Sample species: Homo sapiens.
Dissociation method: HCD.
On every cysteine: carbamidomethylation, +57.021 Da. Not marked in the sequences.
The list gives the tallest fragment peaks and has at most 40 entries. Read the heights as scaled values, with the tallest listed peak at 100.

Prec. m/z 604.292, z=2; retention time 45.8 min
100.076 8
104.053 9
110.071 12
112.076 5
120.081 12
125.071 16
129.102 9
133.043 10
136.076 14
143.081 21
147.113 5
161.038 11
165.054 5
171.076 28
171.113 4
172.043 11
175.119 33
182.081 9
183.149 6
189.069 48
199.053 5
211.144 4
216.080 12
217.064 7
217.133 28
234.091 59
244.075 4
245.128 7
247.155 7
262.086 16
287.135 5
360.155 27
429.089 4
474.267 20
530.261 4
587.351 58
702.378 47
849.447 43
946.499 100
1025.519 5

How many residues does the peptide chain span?
A total of 10 residues.

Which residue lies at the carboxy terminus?
Arginine (R).

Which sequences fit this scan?
CTPFDLGLER
P(correct): 99%

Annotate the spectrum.
| m/z | ion |
|---|---|
| 175.119 | y1 |
| 474.267 | y4 |
| 587.351 | y5 |
| 702.378 | y6 |
| 849.447 | y7 |
| 946.499 | y8 |
| 262.086 | b2 |
| 287.135 | y2-NH3 |
| 244.075 | b2-H2O |
| 133.043 | a1 |
| 234.091 | a2 |
| 171.113 | int LG |
| 217.133 | int PF-CO |
| 245.128 | int PF |
| 360.155 | int PFD |
| 530.261 | int PFDLG |
| 120.081 | Imm-F |